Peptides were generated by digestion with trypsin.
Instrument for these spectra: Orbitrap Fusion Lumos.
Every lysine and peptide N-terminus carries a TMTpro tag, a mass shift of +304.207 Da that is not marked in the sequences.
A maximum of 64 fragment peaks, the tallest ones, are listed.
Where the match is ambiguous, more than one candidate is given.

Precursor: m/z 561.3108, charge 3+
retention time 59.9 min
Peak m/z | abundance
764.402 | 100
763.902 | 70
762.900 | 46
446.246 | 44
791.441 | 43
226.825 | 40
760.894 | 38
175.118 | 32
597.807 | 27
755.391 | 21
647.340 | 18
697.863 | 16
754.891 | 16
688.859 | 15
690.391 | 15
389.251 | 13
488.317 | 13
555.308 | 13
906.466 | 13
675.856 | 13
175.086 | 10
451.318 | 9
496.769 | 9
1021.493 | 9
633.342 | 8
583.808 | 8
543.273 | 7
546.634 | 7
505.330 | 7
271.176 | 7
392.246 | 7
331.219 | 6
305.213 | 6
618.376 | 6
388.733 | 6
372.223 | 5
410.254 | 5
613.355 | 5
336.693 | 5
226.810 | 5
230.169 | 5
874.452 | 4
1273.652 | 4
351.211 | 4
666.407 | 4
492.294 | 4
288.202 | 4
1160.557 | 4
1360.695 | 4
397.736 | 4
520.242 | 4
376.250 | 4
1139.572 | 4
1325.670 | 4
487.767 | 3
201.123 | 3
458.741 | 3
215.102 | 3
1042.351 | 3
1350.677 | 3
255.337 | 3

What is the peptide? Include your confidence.
* SLRDDTW(ox)VTLR | 90%

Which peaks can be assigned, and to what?
* 175.118 = y1+
* 201.123 = VT internal
* 271.176 = y2-NH3+
* 288.202 = y2+
* 305.213 = intact tag
* 331.219 = b3++
* 336.693 = y5-H2O++
* 372.223 = y3-NH3+
* 388.733 = b4++
* 389.251 = y3+
* 392.246 = b1+
* 446.246 = b5++
* 487.767 = b6-H2O++
* 488.317 = y4+
* 496.769 = b6++
* 505.330 = b2+
* 555.308 = precursor-H2O+++
* 597.807 = b7++
* 647.340 = b8++
* 688.859 = b9-H2O++
* 690.391 = y5+
* 697.863 = b9++
* 791.441 = y6+
* 874.452 = b5-NH3+
* 906.466 = y7+
* 1021.493 = y8+
* 1160.557 = y9-NH3+
* 1273.652 = y10-NH3+